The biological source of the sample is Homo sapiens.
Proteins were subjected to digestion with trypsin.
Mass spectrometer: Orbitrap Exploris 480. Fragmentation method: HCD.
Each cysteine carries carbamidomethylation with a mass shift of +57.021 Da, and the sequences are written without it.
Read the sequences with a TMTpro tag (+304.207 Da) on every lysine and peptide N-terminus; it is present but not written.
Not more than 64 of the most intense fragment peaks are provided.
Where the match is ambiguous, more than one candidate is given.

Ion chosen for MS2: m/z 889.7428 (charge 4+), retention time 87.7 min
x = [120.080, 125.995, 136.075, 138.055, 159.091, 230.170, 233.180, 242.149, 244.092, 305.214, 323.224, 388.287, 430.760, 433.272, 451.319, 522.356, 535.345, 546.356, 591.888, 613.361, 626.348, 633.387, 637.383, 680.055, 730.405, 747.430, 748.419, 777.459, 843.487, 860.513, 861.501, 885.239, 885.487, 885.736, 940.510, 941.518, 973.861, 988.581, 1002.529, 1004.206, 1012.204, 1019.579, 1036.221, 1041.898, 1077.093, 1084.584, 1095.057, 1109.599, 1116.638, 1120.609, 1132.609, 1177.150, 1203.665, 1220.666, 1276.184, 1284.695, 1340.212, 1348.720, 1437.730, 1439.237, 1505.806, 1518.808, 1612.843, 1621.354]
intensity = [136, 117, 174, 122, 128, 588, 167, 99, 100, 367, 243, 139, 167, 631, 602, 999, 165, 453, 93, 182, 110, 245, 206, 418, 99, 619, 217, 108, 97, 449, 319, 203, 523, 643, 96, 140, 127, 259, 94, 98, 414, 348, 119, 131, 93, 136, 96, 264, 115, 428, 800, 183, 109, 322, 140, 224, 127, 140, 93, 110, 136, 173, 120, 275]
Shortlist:
#1 QISNLQQSISDAEQRGENALKDAK	confident
PTMs: only the fixed ones
Elemental formula: C132[13C]21H258N38[15N]6O51
Theoretical neutral mass: 3554.9474 Da
Backbone bonds with an ion: 19 of 23
Source protein: Keratin, type II cytoskeletal 1 (KRT1, P04264)
Protein positions: 418-441
Explained peaks: 451.319 (y1); 522.356 (y2); 637.383 (y3); 535.345 (y4 2+); 591.888 (y5 2+); 777.459 (y9 2+); 613.361 (y11 3+); 1019.579 (y13 2+); 680.055 (y13 3+); 1077.093 (y14 2+); 1120.609 (y15 2+); 1177.150 (y16 2+); 1220.666 (y17 2+); 1284.695 (y18 2+); 1348.720 (y19 2+); 1505.806 (y22 2+); 1004.206 (y22 3+); 1041.898 (y23 3+); 433.272 (b1); 546.356 (b2); 633.387 (b3); 747.430 (b4); 860.513 (b5); 988.581 (b6); 1116.638 (b7); 1203.665 (b8); 1518.808 (b11); 1095.057 (b17 2+); 973.861 (b21 3+); 1012.204 (b22 3+); 1276.184 (y18-NH3 2+); 1340.212 (y19-NH3 2+); 730.405 (b4-NH3); 843.487 (b5-NH3); 885.239 (precursor-H2O 4+); 885.487 (precursor-NH3 4+); 242.149 (internal LQ); 244.092 (internal EN); 305.214 (intact tag); 885.736 (precursor-NH3 4+ iso1)